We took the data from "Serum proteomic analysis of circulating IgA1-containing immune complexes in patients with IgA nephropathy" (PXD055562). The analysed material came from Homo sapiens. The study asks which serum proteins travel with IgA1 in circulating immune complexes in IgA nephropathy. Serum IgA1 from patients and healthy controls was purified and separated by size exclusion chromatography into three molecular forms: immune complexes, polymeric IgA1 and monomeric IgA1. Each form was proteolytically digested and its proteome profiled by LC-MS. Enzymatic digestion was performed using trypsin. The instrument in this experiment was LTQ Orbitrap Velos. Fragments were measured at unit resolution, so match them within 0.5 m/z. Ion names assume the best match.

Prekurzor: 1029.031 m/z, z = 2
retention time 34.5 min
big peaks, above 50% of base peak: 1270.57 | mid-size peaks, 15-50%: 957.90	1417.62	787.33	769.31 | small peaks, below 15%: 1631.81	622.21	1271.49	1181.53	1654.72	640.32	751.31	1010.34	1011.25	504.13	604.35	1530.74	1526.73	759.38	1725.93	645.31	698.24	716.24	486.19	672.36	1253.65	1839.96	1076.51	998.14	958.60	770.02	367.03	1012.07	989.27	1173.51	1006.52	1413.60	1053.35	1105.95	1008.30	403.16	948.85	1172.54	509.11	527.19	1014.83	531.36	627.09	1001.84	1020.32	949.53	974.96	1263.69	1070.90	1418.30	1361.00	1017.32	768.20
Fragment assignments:
403.16,y4
1270.57,y12
1417.62,y13 +F
1530.74,y14 +L
1631.81,y15 +T
957.90,y18 2+ +PSV
640.32,b7
787.33,b8 +F
1413.60,b14
1526.73,b15 +L
1654.72,b16 +Q
1725.93,b17 +A
622.21,b7-H2O
769.31,b8-H2O
759.38,a8
1271.49,y12 isotope
Peptide: AAPSVTLFPPSSEELQANKA (confidence 0.99)
Molecular formula: C91H145N23O31
Intensity explained: 78%
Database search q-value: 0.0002